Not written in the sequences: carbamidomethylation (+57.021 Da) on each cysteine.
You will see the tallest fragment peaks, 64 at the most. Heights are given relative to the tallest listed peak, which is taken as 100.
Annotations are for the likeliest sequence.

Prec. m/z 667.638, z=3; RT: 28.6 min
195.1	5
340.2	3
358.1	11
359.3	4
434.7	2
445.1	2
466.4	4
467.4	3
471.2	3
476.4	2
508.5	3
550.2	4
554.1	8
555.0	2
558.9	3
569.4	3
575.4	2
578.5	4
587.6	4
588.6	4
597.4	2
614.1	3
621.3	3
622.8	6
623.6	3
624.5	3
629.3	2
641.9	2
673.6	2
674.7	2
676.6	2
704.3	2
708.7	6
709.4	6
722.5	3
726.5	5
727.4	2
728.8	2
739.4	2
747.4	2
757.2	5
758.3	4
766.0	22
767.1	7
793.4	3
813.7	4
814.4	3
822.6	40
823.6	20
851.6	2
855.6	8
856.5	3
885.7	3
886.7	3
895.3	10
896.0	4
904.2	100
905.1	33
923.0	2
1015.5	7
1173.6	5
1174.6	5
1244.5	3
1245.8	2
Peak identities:
| m/z | ion |
|---|---|
| 466.4 | y3 +YKR |
| 597.4 | y4 +M |
| 726.5 | y5 +E |
| 855.6 | y6 +E |
| 1015.5 | y7 +C |
| 558.9 | y8(2+) +T |
| 1173.6 | y9 +G |
| 1244.5 | y10 +A |
| 622.8 | y10(2+) |
| 673.6 | y11(2+) +T |
| 766.0 | y13(2+) +NA |
| 822.6 | y14(2+) +L |
| 904.2 | y15(2+) +Y |
| 195.1 | b2 +GH |
| 358.1 | b3 +Y |
| 471.2 | b4 +L |
| 340.2 | b3-18 |
| 895.3 | y15-18(2+) or y15-17(2+) |
| 727.4 | y5 iso1 |
| 856.5 | y6 iso1 |
Rank 1: GHYLNATAGTCEEMYKR
Assignment confidence: 0.99
Modified residues: only the fixed ones
Elemental formula: C84H129N25O28S2
Calculated monoisotopic mass: 1999.8880 Da
Matched intensity: 56%
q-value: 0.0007
From protein: Ribulose bisphosphate carboxylase large chain (rbcL, P00878)
Neutral mass: 1999.892 Da
Order not fixed by the main ion series: G1-H2, N5-A6, Y15-R17

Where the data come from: organism=Euglena gracilis. Conditions of this sample: strain: Z1; medium: Hutner's medium; material: flagellar fraction. The digestion used trypsin. Fragment spectra were generated by CID and measured on LTQ Orbitrap Velos. Fragment tolerance: 0.5 m/z.